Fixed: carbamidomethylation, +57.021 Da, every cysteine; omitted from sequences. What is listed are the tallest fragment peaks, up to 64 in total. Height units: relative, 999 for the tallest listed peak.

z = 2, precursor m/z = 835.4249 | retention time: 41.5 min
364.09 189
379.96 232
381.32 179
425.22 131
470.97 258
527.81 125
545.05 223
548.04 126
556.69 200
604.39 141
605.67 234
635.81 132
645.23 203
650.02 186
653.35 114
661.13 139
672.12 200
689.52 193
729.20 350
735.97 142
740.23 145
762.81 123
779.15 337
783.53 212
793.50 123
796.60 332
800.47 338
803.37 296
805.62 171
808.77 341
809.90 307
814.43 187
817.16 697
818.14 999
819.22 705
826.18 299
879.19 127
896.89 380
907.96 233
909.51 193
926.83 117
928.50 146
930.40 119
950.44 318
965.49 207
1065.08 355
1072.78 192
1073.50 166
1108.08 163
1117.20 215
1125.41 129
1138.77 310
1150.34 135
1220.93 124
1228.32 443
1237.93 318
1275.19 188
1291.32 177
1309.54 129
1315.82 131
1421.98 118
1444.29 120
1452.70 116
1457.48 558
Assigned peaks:
y_5 545.05
y_8 950.44
y_9 1065.08
y_10 1228.32
y_11(2+) 672.12
y_12 1457.48
y_12(2+) 729.20
y_13(2+) 779.15
b_9 1125.41
b_11 1309.54
b_11-18 1291.32
parent-18(2+) 826.18
Best candidate: LVNDYDEFEIALTK
Confidence: confident
Modified residues: none
Error: +6.3 ppm
Organism: Trichococcus patagoniensis
Measured neutral mass: 1668.835 Da
Residues whose order the peaks leave open: E7-E9, I10-A11, L12-K14

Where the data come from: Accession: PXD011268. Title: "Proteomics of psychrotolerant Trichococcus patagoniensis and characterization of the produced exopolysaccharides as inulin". Biological source: Trichococcus patagoniensis. The sample: strain: DSM 18806T; material: cells; treatment: growth at 0 °C; extract: French press lysate, in-gel tryptic digest; fraction: gel slice c. Peptides were produced with trypsin as the protease. The measurements used LTQ Orbitrap as the mass spectrometer and CID for fragmentation. Expect fragment mass errors of up to 0.5 m/z.